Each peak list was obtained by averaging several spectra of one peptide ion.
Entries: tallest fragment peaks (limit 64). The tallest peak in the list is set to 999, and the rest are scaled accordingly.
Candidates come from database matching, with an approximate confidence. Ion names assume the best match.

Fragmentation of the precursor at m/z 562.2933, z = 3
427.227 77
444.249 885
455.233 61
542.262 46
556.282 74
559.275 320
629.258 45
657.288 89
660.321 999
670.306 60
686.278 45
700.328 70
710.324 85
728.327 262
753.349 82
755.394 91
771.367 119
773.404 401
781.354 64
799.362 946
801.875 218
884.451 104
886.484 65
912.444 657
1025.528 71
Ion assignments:
427.227 y4-17
444.249 y4
455.233 b4
542.262 b5
556.282 prec-18^3
559.275 y5
657.288 b6
660.321 y6
700.328 a7
728.327 b7
755.394 y7-18
771.367 a8
773.404 y7
781.354 b8-18
799.362 b8
884.451 a9
886.484 y8
912.444 b9
1025.528 b10
Call: GLFHSDAALLTDPATR (prob. 99%)
Molecular formula: C74H117N21O24
Calculated mass: 1683.8580 Da
Order taken from the database: G1-H4, P13-R16

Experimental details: The sample originates from Zea mays. The fragmentation method was CID.